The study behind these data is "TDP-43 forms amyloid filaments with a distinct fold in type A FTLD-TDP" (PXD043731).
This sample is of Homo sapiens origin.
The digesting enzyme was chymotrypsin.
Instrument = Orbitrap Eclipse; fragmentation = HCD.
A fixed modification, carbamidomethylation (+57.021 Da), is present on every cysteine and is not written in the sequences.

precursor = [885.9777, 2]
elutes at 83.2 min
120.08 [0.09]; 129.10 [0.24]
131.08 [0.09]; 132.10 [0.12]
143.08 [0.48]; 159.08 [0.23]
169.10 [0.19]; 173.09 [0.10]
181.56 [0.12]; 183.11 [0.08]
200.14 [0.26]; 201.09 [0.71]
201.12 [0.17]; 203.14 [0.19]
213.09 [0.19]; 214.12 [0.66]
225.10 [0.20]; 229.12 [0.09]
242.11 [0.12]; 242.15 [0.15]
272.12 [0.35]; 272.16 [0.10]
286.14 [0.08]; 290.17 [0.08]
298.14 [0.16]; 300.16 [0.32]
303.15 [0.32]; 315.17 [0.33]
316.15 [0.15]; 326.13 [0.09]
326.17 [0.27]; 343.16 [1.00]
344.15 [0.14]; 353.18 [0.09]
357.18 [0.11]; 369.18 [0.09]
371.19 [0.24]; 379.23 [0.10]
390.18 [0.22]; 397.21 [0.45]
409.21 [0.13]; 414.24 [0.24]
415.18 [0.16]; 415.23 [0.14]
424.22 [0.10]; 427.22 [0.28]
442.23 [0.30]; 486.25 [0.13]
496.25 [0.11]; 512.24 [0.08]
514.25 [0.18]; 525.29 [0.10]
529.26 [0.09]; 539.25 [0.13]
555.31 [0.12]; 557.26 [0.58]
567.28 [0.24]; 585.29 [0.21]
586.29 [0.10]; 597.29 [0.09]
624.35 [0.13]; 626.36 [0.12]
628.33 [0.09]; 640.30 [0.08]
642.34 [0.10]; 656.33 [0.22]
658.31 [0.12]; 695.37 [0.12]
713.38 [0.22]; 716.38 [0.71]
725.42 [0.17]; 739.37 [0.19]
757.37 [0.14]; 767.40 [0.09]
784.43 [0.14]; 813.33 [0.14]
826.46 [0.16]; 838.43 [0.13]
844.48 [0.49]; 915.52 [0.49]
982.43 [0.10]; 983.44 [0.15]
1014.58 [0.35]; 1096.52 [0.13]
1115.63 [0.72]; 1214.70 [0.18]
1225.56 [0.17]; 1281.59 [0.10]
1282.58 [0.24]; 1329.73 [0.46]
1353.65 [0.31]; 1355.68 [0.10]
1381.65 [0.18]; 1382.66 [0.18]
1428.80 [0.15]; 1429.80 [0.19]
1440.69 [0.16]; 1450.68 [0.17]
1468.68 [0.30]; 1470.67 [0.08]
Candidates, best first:
1. AAAEVDVTVAKPDLTSAL (confidence 99%)
Modified residues: none | Chemical formula: C77H131N19O28 | Precursor error: -0.1 ppm | Matched intensity: 53% | Bonds covered: 13 of 17 | Specificity: one end was not made by the enzyme
Fragment matches: 132.10 (y1), 143.08 (b2), 203.14 (y2), 214.12 (b3), 272.12 (int. AAE), 272.16 (y3-H2O), 290.17 (y3), 298.14 (int. DVT-H2O), 300.16 (int. AEV), 315.17 (a4), 316.15 (int. DVT), 326.17 (int. PDL), 343.16 (b4), 371.19 (int. AAEV), 414.24 (a5), 415.18 (int. AEVD), 424.22 (b5-H2O), 427.22 (int. PDLT), 442.23 (b5), 514.25 (int. PDLTS), 529.26 (a6), 539.25 (b6-H2O), 557.26 (b6), 628.33 (a7), 656.33 (b7), 716.38 (y7), 739.37 (b8-H2O), 757.37 (b8), 826.46 (y8-H2O), 838.43 (b9-H2O), 844.48 (y8), 915.52 (y9), 1014.58 (y10), 1115.63 (y11), 1214.70 (y12), 1329.73 (y13), 1428.80 (y14), 1429.80 (y14 isotope)